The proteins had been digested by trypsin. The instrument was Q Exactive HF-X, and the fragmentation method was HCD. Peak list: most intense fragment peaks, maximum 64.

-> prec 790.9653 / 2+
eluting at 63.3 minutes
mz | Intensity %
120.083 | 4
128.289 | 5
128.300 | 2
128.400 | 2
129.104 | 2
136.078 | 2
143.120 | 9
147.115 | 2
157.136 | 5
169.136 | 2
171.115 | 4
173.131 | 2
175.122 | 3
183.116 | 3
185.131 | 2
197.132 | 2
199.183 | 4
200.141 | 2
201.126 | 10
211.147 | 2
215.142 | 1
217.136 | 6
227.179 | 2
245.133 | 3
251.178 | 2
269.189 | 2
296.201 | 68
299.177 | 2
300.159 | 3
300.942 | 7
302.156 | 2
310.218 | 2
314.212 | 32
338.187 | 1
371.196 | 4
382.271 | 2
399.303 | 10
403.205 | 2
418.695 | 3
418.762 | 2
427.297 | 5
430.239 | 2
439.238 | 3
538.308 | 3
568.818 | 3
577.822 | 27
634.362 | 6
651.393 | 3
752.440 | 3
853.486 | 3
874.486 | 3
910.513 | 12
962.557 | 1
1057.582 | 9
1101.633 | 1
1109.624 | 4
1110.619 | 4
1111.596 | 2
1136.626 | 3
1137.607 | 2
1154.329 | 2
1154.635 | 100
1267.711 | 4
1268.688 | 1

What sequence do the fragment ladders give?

Precursor m/z 790.9653, charge 2+, neutral mass 1579.916 Da.

Here is the y series, read from the C-terminus and starting from water plus a proton (19.018):
y1 175.122: +156.104 = R
y2 338.187: +163.065 = Y
y3 439.238: +101.051 = T
y4 538.308: +99.070 = V
y5 651.393: +113.085 = L/I
y6 752.440: +101.047 = T
y7 853.486: +101.046 = T
y8 910.513: +57.027 = G
y9 1057.582: +147.069 = F
y10 1154.635: +97.053 = P
y11 1267.711: +113.076 = L/I
Mass difference, last y ion to MH+: 313.21 = a stretch of undetermined residues

b-ion ladder, read starting at the N-terminus, from a single proton (1.007):
b2 201.126: +200.119 = a gap (could be L/I + S, or T + V, in either order)
b3 314.212: +113.086 = L/I
b4 427.297: +113.085 = L/I

These singly charged ions give only part of the sequence: <200.119>LLPFGTTLVTYR. L = Leu or Ile.

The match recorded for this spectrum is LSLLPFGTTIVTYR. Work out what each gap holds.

The gap of 200.119 is LS, calculated 200.116.
Whole peptide: calculated 1579.897 Da, measured 1579.916.

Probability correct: 0.99
Interpreted peaks: 175.122 is y1 | 338.187 is y2 | 439.238 is y3 | 538.308 is y4 | 651.393 is y5 | 752.440 is y6 | 853.486 is y7 | 910.513 is y8 | 1057.582 is y9 | 1154.635 is y10 | 577.822 is y10^2+ | 1267.711 is y11 | 634.362 is y11^2+ | 201.126 is b2 | 314.212 is b3 | 427.297 is b4 | 1136.626 is y10-18 | 1137.607 is y10-17 | 568.818 is y10-18^2+ | 183.116 is b2-18 | 296.201 is b3-18 | 173.131 is a2 | 399.303 is a4 | 197.132 is int. TI-18 | 199.183 is int. LL-28 | 211.147 is int. LP | 215.142 is int. TI | 217.136 is int. PF-28 | 227.179 is int. LL | 245.133 is int. PF | 302.156 is int. PFG | 403.205 is int. PFGT | 120.083 is imm F | 136.078 is imm Y